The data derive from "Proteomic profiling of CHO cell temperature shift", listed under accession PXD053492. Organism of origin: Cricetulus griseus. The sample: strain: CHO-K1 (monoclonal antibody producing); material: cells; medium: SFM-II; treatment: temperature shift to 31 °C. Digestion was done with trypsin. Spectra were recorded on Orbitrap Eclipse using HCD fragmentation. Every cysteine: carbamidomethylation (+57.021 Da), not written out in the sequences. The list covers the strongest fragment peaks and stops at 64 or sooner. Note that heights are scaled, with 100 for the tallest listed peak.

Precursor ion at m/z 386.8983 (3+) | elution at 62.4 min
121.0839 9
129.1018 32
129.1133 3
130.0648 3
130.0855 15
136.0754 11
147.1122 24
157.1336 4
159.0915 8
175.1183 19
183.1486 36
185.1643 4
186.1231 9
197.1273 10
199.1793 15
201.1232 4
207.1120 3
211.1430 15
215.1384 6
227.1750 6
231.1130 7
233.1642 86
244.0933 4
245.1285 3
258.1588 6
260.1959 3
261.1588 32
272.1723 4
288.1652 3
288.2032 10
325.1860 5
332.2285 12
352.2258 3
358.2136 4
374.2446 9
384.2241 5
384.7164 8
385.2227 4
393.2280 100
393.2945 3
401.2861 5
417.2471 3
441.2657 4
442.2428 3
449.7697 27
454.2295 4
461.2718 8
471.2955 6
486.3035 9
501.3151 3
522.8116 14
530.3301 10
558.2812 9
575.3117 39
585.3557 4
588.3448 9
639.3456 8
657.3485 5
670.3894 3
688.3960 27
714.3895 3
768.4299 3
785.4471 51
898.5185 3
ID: FILPINEGKK
Est. probability: 99%
Modifications: none | Monoisotopic mass: 1157.6808 Da | Matched intensity: 74% | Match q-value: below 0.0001 | Residues the ladder does not order: F1-I2, G8-K9
Fragment annotation: 393.2280 -> y7++ | 233.1642 -> a2 | 785.4471 -> y7 | 575.3117 -> y5 | 183.1486 -> internal-LP-CO | 261.1588 -> b2 | 129.1018 -> y1-H2O | 688.3960 -> y6 | 449.7697 -> y8++ | 147.1122 -> y1 | 199.1793 -> internal-IL-CO | 211.1430 -> internal-LP | 130.0855 -> y1-NH3 | 332.2285 -> y3 | 186.1231 -> internal-GK | 374.2446 -> b3 | 558.2812 -> y5-NH3 | 384.7164 -> y7-NH3++ | 639.3456 -> internal-PINEGK | 461.2718 -> y4 | 227.1750 -> internal-IL | 471.2955 -> b4 | 325.1860 -> internal-PIN | 384.2241 -> y7-H2O++ | 244.0933 -> internal-NE | 454.2295 -> internal-PINE | 768.4299 -> y7-NH3 | 670.3894 -> y6-H2O